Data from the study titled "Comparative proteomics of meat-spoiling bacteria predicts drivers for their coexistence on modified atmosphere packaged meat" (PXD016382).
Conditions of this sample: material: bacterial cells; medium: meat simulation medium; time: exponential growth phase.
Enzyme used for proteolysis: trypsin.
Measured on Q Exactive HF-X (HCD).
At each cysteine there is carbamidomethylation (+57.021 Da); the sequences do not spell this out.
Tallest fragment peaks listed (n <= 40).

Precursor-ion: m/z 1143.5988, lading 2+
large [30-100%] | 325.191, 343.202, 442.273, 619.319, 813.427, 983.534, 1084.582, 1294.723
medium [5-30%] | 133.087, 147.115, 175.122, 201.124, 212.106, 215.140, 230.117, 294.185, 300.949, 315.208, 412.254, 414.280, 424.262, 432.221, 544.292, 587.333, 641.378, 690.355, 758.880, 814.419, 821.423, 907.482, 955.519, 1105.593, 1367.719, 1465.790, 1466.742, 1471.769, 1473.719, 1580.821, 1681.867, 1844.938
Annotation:
y12+	1294.723
b4+	343.202
y7+	813.427
y9+	983.534
y10+	1084.582
b4-H2O+	325.191
b5+	442.273
y2+	294.185
b3+	230.117
b8+	821.423
y16+	1681.867
b5-H2O+	424.262
y14+	1465.790
y5+	641.378
b3-H2O+	212.106
y17+	1844.938
y15+	1580.821
y1+	147.115
b6-H2O+	587.333
a5+	414.280
a4+	315.208
Match: GATLVYTDGNPITGIGDSFIFK
Assignment confidence: near certain
Other contenders: nothing close
PTMs: none
Elemental formula: C105H160N24O33
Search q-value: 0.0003
Residues whose order the peaks leave open: G1-T3, G9-N10, P11-I12, G14-I15, G16-D17, S18-I20